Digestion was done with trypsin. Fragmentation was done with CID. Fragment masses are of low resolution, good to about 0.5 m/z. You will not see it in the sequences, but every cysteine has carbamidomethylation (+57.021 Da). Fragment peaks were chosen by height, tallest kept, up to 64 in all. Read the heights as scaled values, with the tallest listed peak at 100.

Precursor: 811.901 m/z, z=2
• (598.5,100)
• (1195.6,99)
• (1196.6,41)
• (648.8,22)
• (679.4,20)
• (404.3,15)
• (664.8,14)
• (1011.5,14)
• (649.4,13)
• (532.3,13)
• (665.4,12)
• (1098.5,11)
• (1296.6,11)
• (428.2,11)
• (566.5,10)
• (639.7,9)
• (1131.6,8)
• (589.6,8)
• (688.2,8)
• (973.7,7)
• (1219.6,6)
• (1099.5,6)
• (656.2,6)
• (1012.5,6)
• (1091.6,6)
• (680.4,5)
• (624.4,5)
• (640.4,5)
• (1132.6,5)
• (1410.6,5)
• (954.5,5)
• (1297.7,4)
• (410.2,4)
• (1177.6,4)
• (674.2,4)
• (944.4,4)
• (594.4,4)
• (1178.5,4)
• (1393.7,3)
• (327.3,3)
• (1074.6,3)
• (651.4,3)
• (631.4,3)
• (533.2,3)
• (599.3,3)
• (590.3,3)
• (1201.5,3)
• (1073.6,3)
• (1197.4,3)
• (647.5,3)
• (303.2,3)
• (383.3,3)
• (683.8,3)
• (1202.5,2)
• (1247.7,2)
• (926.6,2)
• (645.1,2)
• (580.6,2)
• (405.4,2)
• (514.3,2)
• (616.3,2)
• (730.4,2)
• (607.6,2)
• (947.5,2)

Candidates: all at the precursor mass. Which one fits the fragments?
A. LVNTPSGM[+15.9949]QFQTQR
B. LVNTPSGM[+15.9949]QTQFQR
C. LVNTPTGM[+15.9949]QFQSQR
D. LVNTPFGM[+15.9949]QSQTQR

Candidate A.

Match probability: 0.99
Peak labels: 303.2 -> y2, 404.3 -> y3, 532.3 -> y4, 679.4 -> y5, 954.5 -> y7, 1011.5 -> y8, 1098.5 -> y9, 1195.6 -> y10, 598.5 -> y10^2, 1296.6 -> y11, 648.8 -> y11^2, 1410.6 -> y12, 327.3 -> b3, 428.2 -> b4, 944.4 -> b9, 1091.6 -> b10, 1219.6 -> b11, 514.3 -> y4-18, 1177.6 -> y10-18, 589.6 -> y10-18^2, 1393.7 -> y12-17, 410.2 -> b4-18, 594.4 -> b6-18, 651.4 -> b7-18, 926.6 -> b9-18, 1073.6 -> b10-18, 1201.5 -> b11-18, 405.4 -> y3 iso1, 533.2 -> y4 iso1, 680.4 -> y5 iso1, 1012.5 -> y8 iso1, 1099.5 -> y9 iso1, 1196.6 -> y10 iso1, 1297.7 -> y11 iso1